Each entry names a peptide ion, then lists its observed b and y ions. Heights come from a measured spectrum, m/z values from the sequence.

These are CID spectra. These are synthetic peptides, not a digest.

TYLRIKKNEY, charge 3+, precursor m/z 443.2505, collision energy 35
267.6554 1 [b4²⁺]; 311.1237 1 [y2]; 324.1974 1 [b5²⁺]; 341.1819 1 [y5²⁺];
378.2024 2 [b3]; 388.2449 1 [b6²⁺]; 425.1667 4 [y3]; 452.2924 1 [b7²⁺];
475.7745 6 [y7²⁺]; 509.3138 8 [b8²⁺]; 532.3166 93 [y8²⁺]; 553.2617 9 [y4];
613.8482 100 [y9²⁺]; 647.3875 2 [b5]; 681.3566 2 [y5]; 775.4825 3 [b6];
794.4407 2 [y6]; 903.5775 1 [b7]; 950.5418 1 [y7]; 1017.6204 1 [b8];
1063.6259 1 [y8]

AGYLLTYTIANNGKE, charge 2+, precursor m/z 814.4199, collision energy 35
276.1554 3 [y2]; 292.1292 10 [b3]; 333.1768 9 [y3]; 373.1956 1 [y7²⁺];
405.2133 20 [b4]; 447.2198 19 [y4]; 505.2511 1 [y9²⁺]; 518.2973 34 [b5];
561.2627 65 [y5]; 612.3170 1 [y11²⁺]; 619.3450 22 [b6]; 632.2998 88 [y6];
740.8934 16 [b14²⁺]; 745.3839 45 [y7]; 750.3907 4 [y13²⁺]; 778.9014 3 [y14²⁺];
782.4083 28 [b7]; 846.4316 71 [y8]; 883.4560 16 [b8]; 996.5400 18 [b9];
1009.4949 65 [y9]; 1067.5771 31 [b10]; 1110.5426 100 [y10]; 1181.6201 13 [b11];
1223.6266 34 [y11]; 1295.6631 13 [b12]; 1336.7107 6 [y12]; 1352.6844 9 [b13];
1480.7794 2 [b14]; 1499.7740 1 [y13]; 1556.7955 1 [y14]

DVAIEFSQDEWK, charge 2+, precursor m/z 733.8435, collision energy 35
215.1026 7 [b2]; 286.1397 20 [b3]; 333.1921 15 [y2]; 399.2238 23 [b4];
462.2347 5 [y3]; 470.2140 1 [y7²⁺]; 528.2664 20 [b5]; 534.7353 2 [y8²⁺];
577.2617 17 [y4]; 591.2773 4 [y9²⁺]; 626.7958 27 [y10²⁺]; 675.3348 24 [b6];
676.3301 5 [y11²⁺]; 705.3203 19 [y5]; 762.3668 10 [b7]; 792.3522 40 [y6];
890.4254 9 [b8]; 939.4207 56 [y7]; 1005.4524 5 [b9]; 1068.4633 100 [y8];
1134.4950 19 [b10]; 1181.5474 18 [y9]; 1252.5845 15 [y10]; 1320.5742 16 [b11]

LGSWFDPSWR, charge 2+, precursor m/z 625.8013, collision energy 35
175.1190 1 [y1]; 258.1448 4 [b3]; 330.6586 1 [y5²⁺]; 361.1983 2 [y2];
404.1928 1 [y6²⁺]; 444.2242 8 [b4]; 448.2303 3 [y3]; 497.2325 11 [y7²⁺];
540.7485 14 [y8²⁺]; 545.2831 100 [y4]; 569.2593 3 [y9²⁺]; 591.2925 13 [b5];
660.3100 57 [y5]; 706.3195 31 [b6]; 803.3723 1 [b7]; 807.3784 85 [y6];
890.4043 1 [b8]; 993.4577 13 [y7]; 1076.4836 3 [b9]; 1080.4897 5 [y8];
1137.5112 5 [y9]

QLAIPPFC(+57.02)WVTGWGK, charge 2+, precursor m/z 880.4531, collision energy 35
313.1870 9 [b3]; 390.2136 1 [y3]; 426.2711 14 [b4]; 447.2350 1 [y4];
497.2342 1 [y8²⁺]; 523.3239 1 [b5]; 548.2827 1 [y5]; 619.2948 1 [y10²⁺];
620.3766 1 [b6]; 647.3511 1 [y6]; 667.8212 42 [y11²⁺]; 724.3632 3 [y12²⁺];
767.4450 2 [b7]; 816.4238 1 [y14²⁺]; 833.4304 1 [y7]; 927.4757 1 [b8];
993.4611 1 [y8]; 1113.5551 1 [b9]; 1140.5295 1 [y9]; 1212.6234 1 [b10];
1237.5823 3 [y10]; 1313.6711 1 [b11]; 1334.6350 100 [y11]; 1370.6925 1 [b12];
1447.7191 3 [y12]; 1518.7562 3 [y13]; 1556.7719 1 [b13]; 1613.7933 1 [b14]

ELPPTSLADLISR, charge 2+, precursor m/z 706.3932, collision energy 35
243.1339 1 [b2]; 262.1510 4 [y2]; 337.6952 1 [y6²⁺]; 340.1867 1 [b3];
375.2350 1 [y3]; 394.2372 1 [y7²⁺]; 437.2395 1 [b4]; 437.7533 1 [y8²⁺];
488.2771 2 [y9²⁺]; 488.3191 2 [y4]; 536.8035 1 [y10²⁺]; 538.2871 1 [b5];
585.3299 100 [y11²⁺]; 603.3461 2 [y5]; 625.3192 2 [b6]; 674.3832 9 [y6];
738.4033 1 [b7]; 787.4672 2 [y7]; 809.4404 1 [b8]; 874.4993 3 [y8];
924.4673 1 [b9]; 975.5469 1 [y9]; 1037.5514 1 [b10]; 1072.5997 3 [y10];
1150.6354 1 [b11]; 1169.6525 3 [y11]; 1237.6675 1 [b12]

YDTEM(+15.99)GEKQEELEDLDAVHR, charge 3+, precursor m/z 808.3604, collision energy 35
241.6453 1 [y4²⁺]; 279.0975 8 [b2]; 299.1588 1 [y5²⁺]; 312.1779 12 [y2];
355.7008 9 [y6²⁺]; 380.1452 5 [b3]; 411.2463 19 [y3]; 413.2143 10 [y7²⁺];
477.7356 4 [y8²⁺]; 482.2834 52 [y4]; 509.1878 8 [b4]; 534.2776 17 [y9²⁺];
549.7241 9 [b9²⁺]; 597.3104 80 [y5]; 614.2454 4 [b10²⁺]; 656.2232 9 [b5];
663.3203 11 [y11²⁺]; 678.7667 16 [b11²⁺]; 710.3944 43 [y6]; 713.2447 9 [b6];
727.3495 18 [y12²⁺]; 791.3970 57 [y13²⁺]; 799.8300 100 [b13²⁺]; 825.4213 71 [y7];
842.2873 11 [b7]; 855.9183 7 [y14²⁺]; 857.3434 34 [b14²⁺]; 884.4290 36 [y15²⁺];
913.8855 7 [b15²⁺]; 954.4639 54 [y8]; 957.9467 16 [y16²⁺]; 970.3823 4 [b8];
971.3989 21 [b16²⁺]; 1022.4680 4 [y17²⁺]; 1067.5480 19 [y9]; 1072.9918 6 [y18²⁺];
1098.4408 10 [b9]; 1124.9812 32 [b19²⁺]; 1130.5054 5 [y19²⁺]; 1196.5906 10 [y10];
1227.4834 7 [b10]; 1325.6332 3 [y11]; 1356.5260 12 [b11]; 1453.6918 1 [y12];
1469.6101 7 [b12]; 1598.6527 3 [b13]; 1713.6796 2 [b14]

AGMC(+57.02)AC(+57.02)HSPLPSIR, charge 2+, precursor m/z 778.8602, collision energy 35
260.1064 2 [b3]; 288.2030 3 [y2]; 375.2350 3 [y3]; 385.2320 3 [y7²⁺];
420.1370 3 [b4]; 453.7614 1 [y8²⁺]; 472.2878 10 [y4]; 491.1741 2 [b5];
543.2199 3 [b10²⁺]; 585.3719 2 [y5]; 635.2623 4 [b12²⁺]; 649.3106 7 [y11²⁺];
682.4246 12 [y6]; 691.8043 7 [b13²⁺]; 714.8309 42 [y12²⁺]; 743.3416 14 [y13²⁺];
769.4567 100 [y7]; 788.2637 8 [b7]; 875.2957 6 [b8]; 906.5156 7 [y8];
972.3484 1 [b9]; 1066.5463 5 [y9]; 1085.4325 11 [b10]; 1137.5834 3 [y10];
1182.4852 1 [b11]; 1269.5173 15 [b12]; 1297.6140 7 [y11]; 1382.6013 19 [b13];
1428.6544 2 [y12]

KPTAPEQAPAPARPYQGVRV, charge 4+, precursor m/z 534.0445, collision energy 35
164.1050 1 [b3²⁺]; 187.1315 1 [y3²⁺]; 226.1550 1 [b2]; 248.1499 1 [b5²⁺];
274.1874 1 [y2]; 312.6712 1 [b6²⁺]; 325.5225 1 [y8³⁺]; 327.2027 1 [b3];
349.2016 1 [y9³⁺]; 361.2032 1 [y6²⁺]; 373.2558 1 [y3]; 376.7005 8 [b7²⁺];
381.5525 4 [y10³⁺]; 398.2398 5 [b4]; 405.2315 1 [y11³⁺]; 409.7296 1 [y7²⁺];
412.2191 25 [b8²⁺]; 430.2773 1 [y4]; 437.5825 84 [y12³⁺]; 460.7455 1 [b9²⁺];
461.2615 10 [y13³⁺]; 471.5930 1 [b14³⁺]; 487.7802 3 [y8²⁺]; 495.2926 4 [b5];
496.2640 11 [b10²⁺]; 525.9474 13 [b15³⁺]; 544.7904 1 [b11²⁺]; 546.9619 1 [y15³⁺];
558.3358 1 [y5]; 568.6337 1 [b16³⁺]; 571.8251 28 [y10²⁺]; 579.3128 1 [y16³⁺];
580.3090 1 [b12²⁺]; 587.6408 1 [b17³⁺]; 602.9918 1 [y17³⁺]; 607.3436 4 [y11²⁺];
620.6636 1 [b18³⁺]; 624.3351 3 [b6]; 636.6744 1 [y18³⁺]; 655.8701 100 [y12²⁺];
658.3595 1 [b13²⁺]; 672.6973 3 [b19³⁺]; 691.3886 9 [y13²⁺]; 721.3992 1 [y6];
752.3937 4 [b7]; 755.4178 2 [y14²⁺]; 788.4175 1 [b15²⁺]; 818.4519 1 [y7];
823.4308 16 [b8]; 852.4468 1 [b16²⁺]; 868.4656 1 [y16²⁺]; 920.4836 1 [b9];
930.4918 1 [b18²⁺]; 954.5079 1 [y18²⁺]; 974.5530 1 [y8]; 991.5208 1 [b10];
1003.0343 1 [y19²⁺]

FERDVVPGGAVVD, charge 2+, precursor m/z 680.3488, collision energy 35
233.1132 2 [y2]; 277.1183 1 [b2]; 332.1816 1 [y3]; 403.2187 1 [y4];
422.2216 1 [b7²⁺]; 433.2194 1 [b3]; 460.2402 1 [y5]; 479.2431 1 [b9²⁺];
514.7616 10 [b10²⁺]; 517.2617 1 [y6]; 542.2933 1 [y11²⁺]; 548.2463 1 [b4];
564.2958 43 [b11²⁺]; 606.8146 1 [y12²⁺]; 614.3144 100 [y7]; 647.3148 3 [b5];
713.3828 3 [y8]; 746.3832 48 [b6]; 812.4512 1 [y9]; 843.4359 1 [b7];
900.4574 1 [b8]; 927.4782 1 [y10]; 957.4789 1 [b9]; 1028.5160 5 [b10];
1083.5793 1 [y11]; 1127.5844 11 [b11]; 1212.6219 1 [y12]; 1226.6528 1 [b12]

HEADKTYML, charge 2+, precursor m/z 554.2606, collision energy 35
227.0901 1 [b4²⁺]; 263.1424 20 [y2]; 267.1088 54 [b2]; 328.1778 1 [y5²⁺];
338.1459 3 [b3]; 341.6614 2 [b6²⁺]; 421.2098 2 [y7²⁺]; 423.1931 19 [b7²⁺];
426.2057 12 [y3]; 453.1729 24 [b4]; 488.7133 100 [b8²⁺]; 527.2534 6 [y4];
581.2678 20 [b5]; 655.3484 6 [y5]; 682.3155 8 [b6]; 770.3753 10 [y6];
841.4124 76 [y7]; 845.3788 27 [b7]; 970.4550 28 [y8]; 976.4193 5 [b8]